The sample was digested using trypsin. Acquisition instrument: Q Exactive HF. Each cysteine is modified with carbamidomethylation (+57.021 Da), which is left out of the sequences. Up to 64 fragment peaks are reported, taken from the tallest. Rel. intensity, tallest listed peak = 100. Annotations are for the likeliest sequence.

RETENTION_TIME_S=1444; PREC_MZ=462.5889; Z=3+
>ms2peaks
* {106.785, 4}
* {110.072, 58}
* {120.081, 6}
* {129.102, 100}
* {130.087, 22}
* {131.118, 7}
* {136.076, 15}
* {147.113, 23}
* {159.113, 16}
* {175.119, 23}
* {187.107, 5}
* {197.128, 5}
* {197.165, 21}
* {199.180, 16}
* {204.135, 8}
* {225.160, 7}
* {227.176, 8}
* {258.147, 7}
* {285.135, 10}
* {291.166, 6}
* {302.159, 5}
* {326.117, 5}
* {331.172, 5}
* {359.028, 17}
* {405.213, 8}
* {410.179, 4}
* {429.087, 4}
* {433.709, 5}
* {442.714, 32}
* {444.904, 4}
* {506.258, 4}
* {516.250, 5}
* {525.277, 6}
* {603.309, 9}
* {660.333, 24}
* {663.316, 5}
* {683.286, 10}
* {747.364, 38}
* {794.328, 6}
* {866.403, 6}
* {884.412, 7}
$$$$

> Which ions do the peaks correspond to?
147.113 → y1 +K
204.135 → y2 +G
291.166 → y3 +S
405.213 → y4 +N
506.258 → y5 +T
603.309 → y6 +P
302.159 → y6++
660.333 → y7 +G
747.364 → y8 +S
442.714 → y9++ +H
516.250 → y10++ +F
129.102 → y1-H2O
130.087 → y1-NH3
187.107 → y2-NH3
433.709 → y9-H2O++
225.160 → b2-NH3
199.180 → int(II-CO)
227.176 → int(II)
285.135 → int(FH)
110.072 → imm(H)
120.081 → imm(F)

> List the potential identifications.
1. KIIFHSGPTNSGK [0.99]

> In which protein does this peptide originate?
ATP-dependent RNA helicase SUPV3L1, mitochondrial (SUPV3L1, Q8IYB8), residues 201 to 213.

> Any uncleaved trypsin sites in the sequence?
Yes: after K1 (1 in all).

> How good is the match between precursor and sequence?
The mass error is -1.0 ppm, as the calculated m/z is 462.5894.

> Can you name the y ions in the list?
y1, y2, y3, y4, y5, y6, y7, y8, y9 and y10.